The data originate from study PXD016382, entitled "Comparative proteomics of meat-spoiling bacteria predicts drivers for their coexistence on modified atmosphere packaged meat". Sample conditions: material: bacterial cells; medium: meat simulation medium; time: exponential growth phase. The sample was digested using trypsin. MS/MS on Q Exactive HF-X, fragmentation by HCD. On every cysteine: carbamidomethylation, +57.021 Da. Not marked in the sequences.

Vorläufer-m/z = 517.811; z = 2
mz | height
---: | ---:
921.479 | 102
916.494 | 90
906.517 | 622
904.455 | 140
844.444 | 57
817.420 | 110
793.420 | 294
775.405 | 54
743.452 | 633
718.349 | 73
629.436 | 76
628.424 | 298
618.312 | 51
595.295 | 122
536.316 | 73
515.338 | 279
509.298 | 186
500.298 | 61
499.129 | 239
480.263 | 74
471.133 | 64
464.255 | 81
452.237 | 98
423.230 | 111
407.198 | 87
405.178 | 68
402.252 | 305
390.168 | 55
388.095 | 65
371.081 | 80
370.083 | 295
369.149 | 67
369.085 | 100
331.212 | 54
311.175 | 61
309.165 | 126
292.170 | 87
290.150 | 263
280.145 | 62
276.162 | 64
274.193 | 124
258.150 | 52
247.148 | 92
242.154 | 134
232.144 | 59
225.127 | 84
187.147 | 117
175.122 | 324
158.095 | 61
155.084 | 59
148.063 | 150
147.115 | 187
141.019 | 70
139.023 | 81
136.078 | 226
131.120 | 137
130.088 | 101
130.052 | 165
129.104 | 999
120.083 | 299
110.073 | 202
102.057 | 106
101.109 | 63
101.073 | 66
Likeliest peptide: KYDLIAVGR, 0.99
PTMs: none
Molecular formula: C47H79N13O13
Theoretical neutral mass: 1033.5920 Da
Intensity explained: 34%
Bonds covered: 8 of 8
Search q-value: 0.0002
Protein match: 5-dehydro-2-deoxygluconokinase (iolC, A0A1D2KH85)
Residues: 10-18
Matched peaks: 175.122 is y1, 232.144 is y2, 331.212 is y3, 402.252 is y4, 515.338 is y5, 628.424 is y6, 743.452 is y7, 906.517 is y8, 292.170 is b2, 407.198 is b3, 158.095 is y1-NH3, 390.168 is b3-NH3, 101.109 is a1, 509.298 is precursor-NH3²⁺, 136.078 is Imm-Y
Probable second peptide in the scan: IQEQLFEK, charge 2, m/z 517.79; its peaks: 147.115 is y1, 242.154 is b2, 423.230 is y3, 536.316 is y4, 793.420 is y6, 921.479 is y7